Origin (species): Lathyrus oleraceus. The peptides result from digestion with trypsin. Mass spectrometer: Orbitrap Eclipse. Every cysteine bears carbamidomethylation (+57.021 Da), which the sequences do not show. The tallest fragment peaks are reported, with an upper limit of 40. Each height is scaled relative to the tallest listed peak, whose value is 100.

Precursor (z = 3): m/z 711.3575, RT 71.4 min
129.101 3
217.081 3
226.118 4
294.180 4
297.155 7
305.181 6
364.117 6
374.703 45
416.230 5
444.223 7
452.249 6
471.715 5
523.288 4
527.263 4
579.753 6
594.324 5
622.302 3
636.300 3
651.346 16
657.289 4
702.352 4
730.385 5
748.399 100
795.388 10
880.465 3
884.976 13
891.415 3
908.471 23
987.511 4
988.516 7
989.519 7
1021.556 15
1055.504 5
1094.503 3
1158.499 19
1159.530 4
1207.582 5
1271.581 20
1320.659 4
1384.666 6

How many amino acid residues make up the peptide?
20 amino acid residues.

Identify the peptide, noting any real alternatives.
SEM[Oxidation]PPVKEEDLIPGAAFTGK (0.99)

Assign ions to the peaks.
305.18 (y3), 452.25 (y4), 523.29 (y5), 594.32 (y6), 651.35 (y7), 748.40 (y8), 374.70 (y8²⁺), 884.98 (y17²⁺), 217.08 (b2), 364.12 (b3), 657.29 (b6), 1158.50 (b10), 579.75 (b10²⁺), 1271.58 (b11), 636.30 (b11²⁺), 1384.67 (b12), 129.10 (y1-H2O), 730.39 (y8-H2O), 1094.50 (b10-CH4SO), 1207.58 (b11-CH4SO), 1320.66 (b12-CH4SO), 226.12 (int PGA), 294.18 (int PPV), 297.16 (int PGAA), 444.22 (int PGAAF)

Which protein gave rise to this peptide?
Elongation factor Ts, mitochondrial (EFTS, A0A9D4YQ80, Pisum sativum), residues 132 to 151.

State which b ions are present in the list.
b2, b3, b6, b10, b11 and b12.

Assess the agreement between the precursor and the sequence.
A theoretical m/z of 711.3575 puts the error at 0.0 ppm.